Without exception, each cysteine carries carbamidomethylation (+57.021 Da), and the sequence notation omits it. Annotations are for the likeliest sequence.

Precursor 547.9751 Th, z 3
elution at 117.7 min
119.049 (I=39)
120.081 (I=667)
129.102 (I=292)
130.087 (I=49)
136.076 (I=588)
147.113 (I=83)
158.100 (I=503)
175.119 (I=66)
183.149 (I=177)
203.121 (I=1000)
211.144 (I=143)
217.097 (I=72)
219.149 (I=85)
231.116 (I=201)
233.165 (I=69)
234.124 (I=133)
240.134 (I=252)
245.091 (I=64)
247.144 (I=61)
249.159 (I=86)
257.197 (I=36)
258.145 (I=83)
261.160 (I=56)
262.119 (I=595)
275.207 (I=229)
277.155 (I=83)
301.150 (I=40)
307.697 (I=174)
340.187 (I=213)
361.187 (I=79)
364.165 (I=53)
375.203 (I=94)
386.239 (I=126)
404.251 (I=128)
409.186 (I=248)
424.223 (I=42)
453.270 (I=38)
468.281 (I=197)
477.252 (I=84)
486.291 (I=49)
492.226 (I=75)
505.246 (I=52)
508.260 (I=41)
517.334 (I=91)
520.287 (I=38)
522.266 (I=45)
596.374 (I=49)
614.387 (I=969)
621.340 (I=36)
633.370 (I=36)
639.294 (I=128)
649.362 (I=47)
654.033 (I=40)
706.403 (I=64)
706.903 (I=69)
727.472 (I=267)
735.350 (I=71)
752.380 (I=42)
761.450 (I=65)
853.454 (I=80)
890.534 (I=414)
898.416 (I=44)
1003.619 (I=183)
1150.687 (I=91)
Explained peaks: {"147.113": "y(1) +K", "275.207": "y(2) +K", "404.251": "y(3) +E", "517.334": "y(4) +I", "614.387": "y(5) +P", "307.697": "y(5)^2", "727.472": "y(6) +L", "890.534": "y(7) +Y", "1003.619": "y(8) +L", "1150.687": "y(9) +F", "706.403": "y(11)^2 +FN", "231.116": "b(2) +MV", "492.226": "b(4) +FN", "639.294": "b(5) +F", "752.380": "b(6) +L", "129.102": "y(1)-18", "130.087": "y(1)-17", "257.197": "y(2)-18", "386.239": "y(3)-18", "596.374": "y(5)-18", "735.350": "b(6)-17", "898.416": "b(7)-17", "203.121": "a(2)", "183.149": "int(LP-28)", "211.144": "int(LP)", "219.149": "int(VF-28)", "233.165": "int(FL-28)", "234.124": "int(FN-28)", "240.134": "int(EK-18)", "247.144": "int(VF)", "249.159": "int(LY-28)", "258.145": "int(EK)", "261.160": "int(FL)", "262.119": "int(FN)", "277.155": "int(LY)", "340.187": "int(PIE)", "361.187": "int(VFN)", "375.203": "int(NFL)", "409.186": "int(FNF)", "424.223": "int(FLY)", "453.270": "int(LPIE)", "468.281": "int(PIEK)", "120.081": "immonium F", "136.076": "immonium Y", "706.903": "y(11)^2 13C"}
Rank 1: MVFNFLYLPIEKK
Certainty: 99%
Modified residues: none | Formula: C81H124N16O18S | Source protein: C2 domain-containing protein (NEMVEDRAFT_v1g98802, A7RZG6) | Organism: Nematostella vectensis | Precursor neutral mass: 1640.903 Da

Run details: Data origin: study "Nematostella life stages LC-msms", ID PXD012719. Source organism: Nematostella vectensis. The digesting enzyme was trypsin. Fragment spectra were generated by HCD and measured on Q Exactive.